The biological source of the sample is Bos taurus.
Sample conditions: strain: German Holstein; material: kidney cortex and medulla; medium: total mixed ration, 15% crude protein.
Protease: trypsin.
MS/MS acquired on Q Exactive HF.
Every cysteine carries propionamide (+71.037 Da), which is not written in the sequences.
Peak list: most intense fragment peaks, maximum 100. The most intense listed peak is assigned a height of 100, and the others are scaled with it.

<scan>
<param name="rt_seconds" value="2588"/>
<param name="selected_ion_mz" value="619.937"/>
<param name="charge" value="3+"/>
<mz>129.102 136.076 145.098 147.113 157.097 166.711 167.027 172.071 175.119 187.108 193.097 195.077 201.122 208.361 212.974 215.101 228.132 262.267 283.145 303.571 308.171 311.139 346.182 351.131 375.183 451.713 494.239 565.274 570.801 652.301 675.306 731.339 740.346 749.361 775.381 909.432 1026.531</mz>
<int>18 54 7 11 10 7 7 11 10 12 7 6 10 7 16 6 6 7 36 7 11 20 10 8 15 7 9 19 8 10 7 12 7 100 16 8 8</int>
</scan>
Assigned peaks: 136.076 immonium Y | 175.119 y1+ | 228.132 int VQ | 283.145 y5++ | 311.139 b2+ | 375.183 y7++ | 494.239 y4+ | 565.274 y5+ | 749.361 y7+
Peptide matches: {"YFVQGM[Oxidation]GYM[Oxidation]PSASMTR": "fairly confident"}
Modifications: oxidation on M6 and oxidation on M9 | Molecular formula: C80H120N20O25S3 | Calculated monoisotopic mass: 1856.7896 Da | Share of listed intensity explained: 51% | Bond coverage: 5 of 15 | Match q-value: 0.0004 | From protein: Protein NDRG1 (NDRG1, Q3SYX0) | Neutral mass: 1856.789 Da | Residues the ladder does not order: Y1-F2, V3-M9, P10-S11, S13-T15